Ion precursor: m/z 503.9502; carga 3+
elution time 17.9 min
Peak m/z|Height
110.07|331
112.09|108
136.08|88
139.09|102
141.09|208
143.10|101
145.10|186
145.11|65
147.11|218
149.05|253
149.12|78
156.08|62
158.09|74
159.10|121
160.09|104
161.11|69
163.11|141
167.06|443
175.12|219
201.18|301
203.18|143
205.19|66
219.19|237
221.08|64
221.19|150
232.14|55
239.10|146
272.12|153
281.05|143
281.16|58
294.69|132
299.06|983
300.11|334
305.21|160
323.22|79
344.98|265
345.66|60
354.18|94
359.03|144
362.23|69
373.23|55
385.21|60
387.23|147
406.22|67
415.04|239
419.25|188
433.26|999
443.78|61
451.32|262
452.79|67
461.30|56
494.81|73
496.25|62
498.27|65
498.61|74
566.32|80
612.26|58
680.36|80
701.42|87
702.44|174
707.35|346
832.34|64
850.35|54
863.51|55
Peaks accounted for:
* 110.07 = imm H
* 294.69 = y(2)(2+)
* 305.21 = intact tag
* 419.25 = b(1)
* 451.32 = y(1)
* 498.27 = precursor-NH3(3+)
* 498.61 = precursor-NH3(3+) M+1
* 566.32 = b(2)
* 680.36 = b(3)
Call: (itraq8)-NFNQGGHK(itraq8)
Conf.: 0.90
Could also be: n/a
Modifications: an iTRAQ 8-plex tag on the N-terminus and an iTRAQ 8-plex tag on K8; Molecular formula: C52[13C]14H104N20[15N]2O18; Theoretical neutral mass: 1508.8309 Da; Bond coverage: 5 of 7; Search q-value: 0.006; Residues the ladder does not order: Q4-G6

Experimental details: The sample under study is from Penaeus vannamei. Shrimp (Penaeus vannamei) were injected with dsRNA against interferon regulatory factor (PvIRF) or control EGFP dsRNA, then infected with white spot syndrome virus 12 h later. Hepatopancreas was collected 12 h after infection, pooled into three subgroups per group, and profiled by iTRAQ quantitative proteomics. Protease for the digest: trypsin. Data acquired on Q Exactive HF.